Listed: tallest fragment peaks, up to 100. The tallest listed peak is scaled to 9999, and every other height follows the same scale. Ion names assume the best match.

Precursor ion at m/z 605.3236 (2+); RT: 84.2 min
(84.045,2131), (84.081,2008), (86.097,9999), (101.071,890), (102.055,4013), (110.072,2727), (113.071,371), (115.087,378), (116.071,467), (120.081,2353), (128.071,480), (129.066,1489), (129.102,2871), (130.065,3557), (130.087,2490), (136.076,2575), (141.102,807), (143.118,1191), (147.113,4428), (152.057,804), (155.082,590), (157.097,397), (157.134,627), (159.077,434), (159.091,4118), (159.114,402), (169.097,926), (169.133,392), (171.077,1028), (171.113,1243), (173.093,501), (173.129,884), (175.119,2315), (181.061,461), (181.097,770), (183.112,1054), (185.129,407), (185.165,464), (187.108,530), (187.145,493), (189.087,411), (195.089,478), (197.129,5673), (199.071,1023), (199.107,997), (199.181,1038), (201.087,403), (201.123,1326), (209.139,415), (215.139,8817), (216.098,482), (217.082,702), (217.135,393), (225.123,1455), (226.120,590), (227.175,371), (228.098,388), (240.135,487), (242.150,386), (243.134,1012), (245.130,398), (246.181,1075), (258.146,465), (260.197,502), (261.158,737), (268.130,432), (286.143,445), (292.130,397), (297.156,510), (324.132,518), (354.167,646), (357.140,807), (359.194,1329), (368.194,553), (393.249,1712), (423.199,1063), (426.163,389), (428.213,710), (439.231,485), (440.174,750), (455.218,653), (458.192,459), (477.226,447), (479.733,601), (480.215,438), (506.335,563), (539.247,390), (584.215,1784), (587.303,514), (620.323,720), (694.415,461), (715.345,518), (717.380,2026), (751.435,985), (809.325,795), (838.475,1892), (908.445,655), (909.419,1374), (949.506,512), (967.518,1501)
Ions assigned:
Imm-E-H2O 84.05
Imm-K-NH3 84.08
Imm-L/I 86.10
a1 102.06
Imm-F 120.08
y1-H2O 129.10
y1-NH3 130.09
y1 147.11
a2 215.14
b2-H2O 225.12
b2 243.13
y2 246.18
b3-H2O 354.17
internal-GSTL 359.19
y3 393.25
y4 506.34
y6 694.42
y7 751.44
y8 838.48
y9-H2O 949.51
y9 967.52
First choice: EIESGSTLFVK, almost certain, 99%
Mods: none
Calculated mass: 1208.6289 Da
Mass error: +3.1 ppm
Intensity explained: 43%
Cleavages seen: 8 of 10
From protein: RRM domain-containing protein (rbd-1, Q9XU67)
Organism: Caenorhabditis elegans
Observed mass: 1208.633 Da

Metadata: The study's record names Caenorhabditis elegans and Homo sapiens. Digest: trypsin. Mass spectrometer: Q Exactive HF. Fragmentation method: HCD.